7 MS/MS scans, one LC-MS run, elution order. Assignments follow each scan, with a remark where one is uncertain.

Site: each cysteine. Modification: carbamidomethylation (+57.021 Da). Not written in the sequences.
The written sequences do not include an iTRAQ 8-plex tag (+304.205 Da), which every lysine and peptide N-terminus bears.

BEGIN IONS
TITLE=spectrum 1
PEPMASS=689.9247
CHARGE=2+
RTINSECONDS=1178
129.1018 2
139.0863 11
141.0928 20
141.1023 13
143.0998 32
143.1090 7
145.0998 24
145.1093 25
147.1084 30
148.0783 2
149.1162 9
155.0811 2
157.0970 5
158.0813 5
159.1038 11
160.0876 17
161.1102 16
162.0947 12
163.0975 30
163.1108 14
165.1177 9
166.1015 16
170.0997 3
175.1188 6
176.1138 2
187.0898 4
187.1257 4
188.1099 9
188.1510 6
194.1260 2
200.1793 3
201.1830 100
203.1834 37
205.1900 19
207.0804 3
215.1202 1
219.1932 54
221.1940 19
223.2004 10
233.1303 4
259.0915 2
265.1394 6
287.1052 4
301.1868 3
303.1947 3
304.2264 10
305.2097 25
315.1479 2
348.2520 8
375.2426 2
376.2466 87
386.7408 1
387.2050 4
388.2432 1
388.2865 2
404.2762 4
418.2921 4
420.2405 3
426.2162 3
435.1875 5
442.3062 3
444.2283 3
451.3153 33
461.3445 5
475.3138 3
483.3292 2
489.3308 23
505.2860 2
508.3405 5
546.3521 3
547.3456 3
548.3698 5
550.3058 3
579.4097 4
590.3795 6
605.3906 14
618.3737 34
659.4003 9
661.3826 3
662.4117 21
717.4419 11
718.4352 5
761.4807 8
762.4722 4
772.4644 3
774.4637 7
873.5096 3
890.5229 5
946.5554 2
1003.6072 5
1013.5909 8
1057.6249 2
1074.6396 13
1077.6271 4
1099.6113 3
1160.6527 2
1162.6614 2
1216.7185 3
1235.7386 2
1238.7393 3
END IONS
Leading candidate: AIEVGPGK (confident)
Peak annotations: intact tag (305.21); a1 (348.25); b1 (376.25); y1 (451.32); b2 (489.33); y2 (508.34); a3 (590.38); y3 (605.39); b3 (618.37); y4 (662.41); b4 (717.44); y5 (761.48); b5 (774.46); y6 (890.52); y7 (1003.61)

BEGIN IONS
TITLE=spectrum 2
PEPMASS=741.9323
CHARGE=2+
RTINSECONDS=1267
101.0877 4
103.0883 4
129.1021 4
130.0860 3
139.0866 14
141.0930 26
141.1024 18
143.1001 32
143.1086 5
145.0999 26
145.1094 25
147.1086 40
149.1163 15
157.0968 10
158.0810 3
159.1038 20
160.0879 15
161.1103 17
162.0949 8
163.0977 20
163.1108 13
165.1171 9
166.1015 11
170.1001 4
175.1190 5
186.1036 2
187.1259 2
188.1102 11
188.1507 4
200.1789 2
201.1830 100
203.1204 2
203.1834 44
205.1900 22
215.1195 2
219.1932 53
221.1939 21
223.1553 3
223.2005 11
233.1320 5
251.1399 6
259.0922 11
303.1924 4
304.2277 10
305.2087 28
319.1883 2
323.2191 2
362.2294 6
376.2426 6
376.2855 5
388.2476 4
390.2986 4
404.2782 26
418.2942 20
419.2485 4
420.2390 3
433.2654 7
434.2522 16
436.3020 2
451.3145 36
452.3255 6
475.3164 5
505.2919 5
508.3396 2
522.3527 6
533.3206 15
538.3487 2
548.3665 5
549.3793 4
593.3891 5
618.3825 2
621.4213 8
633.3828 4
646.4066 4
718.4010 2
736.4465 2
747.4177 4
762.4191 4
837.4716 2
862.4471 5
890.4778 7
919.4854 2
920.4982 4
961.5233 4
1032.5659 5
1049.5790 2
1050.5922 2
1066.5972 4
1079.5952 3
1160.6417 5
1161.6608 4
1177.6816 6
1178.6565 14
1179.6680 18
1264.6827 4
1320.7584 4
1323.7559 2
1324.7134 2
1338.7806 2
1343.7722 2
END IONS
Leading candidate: VEIEDAAK (tentative)
Peak annotations: a1 (376.29); b1 (404.28); y1 (451.31); y2 (522.35); b2 (533.32); y3 (593.39); b3 (646.41); y5 (837.47); b5 (890.48); b6 (961.52); b7 (1032.57); y7 (1079.60)

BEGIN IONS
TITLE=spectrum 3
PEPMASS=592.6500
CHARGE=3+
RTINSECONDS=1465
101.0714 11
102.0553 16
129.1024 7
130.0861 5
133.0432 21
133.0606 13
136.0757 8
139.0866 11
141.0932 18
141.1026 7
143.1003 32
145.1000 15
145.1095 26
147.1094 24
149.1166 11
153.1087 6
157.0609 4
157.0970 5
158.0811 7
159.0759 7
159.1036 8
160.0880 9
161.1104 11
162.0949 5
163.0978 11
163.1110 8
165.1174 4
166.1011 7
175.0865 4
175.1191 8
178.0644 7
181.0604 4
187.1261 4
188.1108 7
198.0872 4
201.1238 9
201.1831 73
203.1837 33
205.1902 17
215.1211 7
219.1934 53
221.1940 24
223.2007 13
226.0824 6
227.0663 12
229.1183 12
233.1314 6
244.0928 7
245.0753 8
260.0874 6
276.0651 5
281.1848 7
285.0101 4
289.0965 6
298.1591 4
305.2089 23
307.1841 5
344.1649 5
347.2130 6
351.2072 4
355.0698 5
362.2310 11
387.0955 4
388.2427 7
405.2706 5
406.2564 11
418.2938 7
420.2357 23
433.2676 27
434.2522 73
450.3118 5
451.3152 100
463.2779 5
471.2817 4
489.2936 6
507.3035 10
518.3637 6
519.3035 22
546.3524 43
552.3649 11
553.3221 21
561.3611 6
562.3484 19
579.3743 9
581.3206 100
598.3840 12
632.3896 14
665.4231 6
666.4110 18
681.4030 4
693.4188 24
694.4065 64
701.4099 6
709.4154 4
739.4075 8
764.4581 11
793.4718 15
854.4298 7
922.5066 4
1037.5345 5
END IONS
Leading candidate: EFIVEDCQK (confident)
Peak annotations: immonium Q (101.07); immonium E (102.06); immonium C(cam) (133.04); intact tag (305.21); a1 (406.26); b1 (434.25); y1 (451.32); a2 (553.32); y2-H2O (561.36); y2-NH3 (562.35); y2 (579.37); b2 (581.32); a3 (666.41); b3 (694.41); y3 (739.41); b4 (793.47); y4 (854.43); b5 (922.51); b6 (1037.53)

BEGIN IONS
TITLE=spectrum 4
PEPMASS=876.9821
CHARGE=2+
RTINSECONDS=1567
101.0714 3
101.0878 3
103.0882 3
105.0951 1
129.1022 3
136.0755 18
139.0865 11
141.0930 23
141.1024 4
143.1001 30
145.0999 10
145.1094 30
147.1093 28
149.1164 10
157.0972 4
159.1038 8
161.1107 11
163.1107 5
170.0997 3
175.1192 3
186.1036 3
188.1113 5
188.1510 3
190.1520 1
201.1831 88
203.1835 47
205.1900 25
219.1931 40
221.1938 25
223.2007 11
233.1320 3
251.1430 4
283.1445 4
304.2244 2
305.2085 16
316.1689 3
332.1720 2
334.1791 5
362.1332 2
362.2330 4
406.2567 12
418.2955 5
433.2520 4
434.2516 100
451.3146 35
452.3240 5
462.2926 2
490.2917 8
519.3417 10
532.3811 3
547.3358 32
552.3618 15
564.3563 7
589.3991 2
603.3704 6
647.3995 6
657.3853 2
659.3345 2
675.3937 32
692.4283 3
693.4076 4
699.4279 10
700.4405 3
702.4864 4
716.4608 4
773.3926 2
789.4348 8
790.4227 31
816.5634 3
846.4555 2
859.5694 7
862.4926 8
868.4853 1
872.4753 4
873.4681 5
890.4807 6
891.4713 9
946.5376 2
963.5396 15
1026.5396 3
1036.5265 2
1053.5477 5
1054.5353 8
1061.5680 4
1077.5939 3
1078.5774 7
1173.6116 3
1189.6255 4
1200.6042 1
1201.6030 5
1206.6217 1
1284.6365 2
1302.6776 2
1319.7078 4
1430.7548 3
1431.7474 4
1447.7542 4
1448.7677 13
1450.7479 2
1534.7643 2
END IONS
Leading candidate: unidentified

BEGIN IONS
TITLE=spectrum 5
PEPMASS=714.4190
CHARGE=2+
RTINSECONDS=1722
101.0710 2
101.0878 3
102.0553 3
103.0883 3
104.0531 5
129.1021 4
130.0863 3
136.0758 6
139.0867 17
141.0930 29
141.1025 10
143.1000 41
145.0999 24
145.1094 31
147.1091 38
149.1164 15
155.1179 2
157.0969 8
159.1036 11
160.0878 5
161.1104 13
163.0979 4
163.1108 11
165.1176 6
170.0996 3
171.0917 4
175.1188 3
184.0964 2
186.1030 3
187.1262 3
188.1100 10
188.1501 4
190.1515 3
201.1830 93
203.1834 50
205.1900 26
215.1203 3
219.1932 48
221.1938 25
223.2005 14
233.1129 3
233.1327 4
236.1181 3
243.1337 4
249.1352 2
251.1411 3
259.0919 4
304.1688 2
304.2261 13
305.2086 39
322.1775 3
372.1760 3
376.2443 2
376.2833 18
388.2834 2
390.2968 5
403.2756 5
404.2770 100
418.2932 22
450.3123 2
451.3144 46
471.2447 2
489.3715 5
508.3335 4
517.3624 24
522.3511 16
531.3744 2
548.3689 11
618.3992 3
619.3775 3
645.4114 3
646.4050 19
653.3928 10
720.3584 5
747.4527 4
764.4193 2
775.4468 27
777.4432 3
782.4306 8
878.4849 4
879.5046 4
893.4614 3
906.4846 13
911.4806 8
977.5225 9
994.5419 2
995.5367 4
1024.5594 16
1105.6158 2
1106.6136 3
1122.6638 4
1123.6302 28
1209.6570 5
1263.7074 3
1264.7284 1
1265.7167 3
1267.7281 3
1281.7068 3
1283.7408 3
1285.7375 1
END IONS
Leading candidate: VLEEMAK (fairly confident)
Peak annotations: immonium E (102.06); immonium M (104.05); intact tag (305.21); int(LEE) (372.18); a1 (376.28); b1 (404.28); y1 (451.31); a2 (489.37); b2 (517.36); y2 (522.35); b3 (646.41); y3 (653.39); a4 (747.45); y4-H2O (764.42); b4 (775.45); y4 (782.43); a5 (878.48); y5-H2O (893.46); b5 (906.48); y5 (911.48); b6 (977.52); y6 (1024.56)

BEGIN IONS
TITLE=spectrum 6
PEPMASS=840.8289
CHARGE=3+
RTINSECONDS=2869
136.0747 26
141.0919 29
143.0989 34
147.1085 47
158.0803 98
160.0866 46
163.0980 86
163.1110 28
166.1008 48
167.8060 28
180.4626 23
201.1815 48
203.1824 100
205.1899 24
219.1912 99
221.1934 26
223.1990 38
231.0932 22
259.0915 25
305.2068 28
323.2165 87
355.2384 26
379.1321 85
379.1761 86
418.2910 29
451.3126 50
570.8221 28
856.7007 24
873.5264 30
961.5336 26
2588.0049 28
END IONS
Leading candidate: not identified

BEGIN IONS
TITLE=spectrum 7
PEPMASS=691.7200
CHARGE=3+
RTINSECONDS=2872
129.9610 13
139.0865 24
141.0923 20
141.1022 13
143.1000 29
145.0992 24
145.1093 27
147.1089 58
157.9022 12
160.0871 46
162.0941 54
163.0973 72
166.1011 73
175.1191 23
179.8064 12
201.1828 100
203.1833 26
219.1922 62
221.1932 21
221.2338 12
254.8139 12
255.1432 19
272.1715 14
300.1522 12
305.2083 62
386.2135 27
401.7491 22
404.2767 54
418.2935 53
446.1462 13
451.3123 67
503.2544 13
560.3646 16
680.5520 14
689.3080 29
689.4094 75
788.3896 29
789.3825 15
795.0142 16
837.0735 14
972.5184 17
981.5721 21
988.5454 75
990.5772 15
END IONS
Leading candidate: IAAELADLAIVTSDNPR (confident)
Peak annotations: y1 (175.12); y2-NH3 (255.14); y2 (272.17); int(LAD) (300.15); y3 (386.21); b1 (418.29); b3 (560.36); y6 (689.31); b4 (689.41); y7 (788.39); y9 (972.52); b7 (988.55)

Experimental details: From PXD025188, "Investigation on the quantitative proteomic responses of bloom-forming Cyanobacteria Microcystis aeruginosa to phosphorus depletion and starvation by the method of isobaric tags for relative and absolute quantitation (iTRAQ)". Taxonomy: Microcystis aeruginosa. The study asks how phosphorus limitation changes the proteome of the bloom-forming cyanobacterium Microcystis aeruginosa FACHB-905 and its microcystin production. Cultures were grown for 7 days at 5.4, 0.054 or 0 mg/L phosphorus, and biological replicates were combined in one 8-plex iTRAQ experiment. The runs are the 15 SCX fractions of that single labelled mixture. Recorded for this sample: strain: FACHB-905; material: cells; medium: BG-11 with varied phosphorus; time: 7 days; mixed conditions: phosphorus 5.4 mg/L (2 replicates), 0.054 mg/L (3 replicates), 0 mg/L (3 replicates); fraction: SCX fraction 7. Proteolysis: trypsin. The mass spectrometer used was Q Exactive HF, with HCD as the fragmentation method.